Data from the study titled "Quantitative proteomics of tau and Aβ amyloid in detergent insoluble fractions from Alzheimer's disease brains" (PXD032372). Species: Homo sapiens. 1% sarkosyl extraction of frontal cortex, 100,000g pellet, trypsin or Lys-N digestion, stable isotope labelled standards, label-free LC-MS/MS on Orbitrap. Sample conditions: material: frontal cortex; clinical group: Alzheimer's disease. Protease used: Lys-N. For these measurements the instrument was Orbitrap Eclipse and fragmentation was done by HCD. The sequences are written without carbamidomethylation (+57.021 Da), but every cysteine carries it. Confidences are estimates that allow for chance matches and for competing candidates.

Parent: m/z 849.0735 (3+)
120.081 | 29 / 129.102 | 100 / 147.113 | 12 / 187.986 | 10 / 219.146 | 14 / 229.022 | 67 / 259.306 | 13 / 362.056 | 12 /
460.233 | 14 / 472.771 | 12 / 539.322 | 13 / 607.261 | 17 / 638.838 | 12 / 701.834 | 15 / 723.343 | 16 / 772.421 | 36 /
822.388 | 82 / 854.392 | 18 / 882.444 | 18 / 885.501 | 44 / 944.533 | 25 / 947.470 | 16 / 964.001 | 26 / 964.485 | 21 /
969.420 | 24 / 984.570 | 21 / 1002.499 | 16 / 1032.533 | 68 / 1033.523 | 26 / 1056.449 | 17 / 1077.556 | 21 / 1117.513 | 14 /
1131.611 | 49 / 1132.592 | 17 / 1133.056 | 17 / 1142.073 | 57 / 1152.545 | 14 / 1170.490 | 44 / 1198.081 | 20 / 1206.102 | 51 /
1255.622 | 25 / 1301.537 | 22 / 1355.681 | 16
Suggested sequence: KTYNTDVPLVLMNSFNTDEDTK
ID confidence: 0.99
Modifications: none
Molecular formula: C110H173N27O40S
Calculated mass: 2544.2054 Da
Precursor error: -2.6 ppm
Matched intensity: 42%
Backbone bonds with an ion: 11 of 21
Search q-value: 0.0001
Protein: UTP--glucose-1-phosphate uridylyltransferase (UGP2, Q16851)
Residues: 151-172
Order taken from the database: K1-D6, F15-T17, D18-T21
Peak labels:
120.081 | 29 F immonium / 129.102 | 100 y1-H2O / 147.113 | 12 y1 / 187.986 | 10 unassigned / 219.146 | 14 unassigned / 229.022 | 67 unassigned / 259.306 | 13 unassigned / 362.056 | 12 unassigned /
460.233 | 14 b8^2 / 472.771 | 12 unassigned / 539.322 | 13 unassigned / 607.261 | 17 y5 / 638.838 | 12 unassigned / 701.834 | 15 unassigned / 723.343 | 16 b6 / 772.421 | 36 unassigned /
822.388 | 82 b7 / 854.392 | 18 unassigned / 882.444 | 18 unassigned / 885.501 | 44 unassigned / 944.533 | 25 unassigned / 947.470 | 16 unassigned / 964.001 | 26 unassigned / 964.485 | 21 unassigned /
969.420 | 24 y8 / 984.570 | 21 unassigned / 1002.499 | 16 unassigned / 1032.533 | 68 b9 / 1033.523 | 26 unassigned / 1056.449 | 17 y9 / 1077.556 | 21 unassigned / 1117.513 | 14 unassigned /
1131.611 | 49 b10 / 1132.592 | 17 unassigned / 1133.056 | 17 unassigned / 1142.073 | 57 unassigned / 1152.545 | 14 unassigned / 1170.490 | 44 y10 / 1198.081 | 20 unassigned / 1206.102 | 51 unassigned /
1255.622 | 25 unassigned / 1301.537 | 22 y11 / 1355.681 | 16 unassigned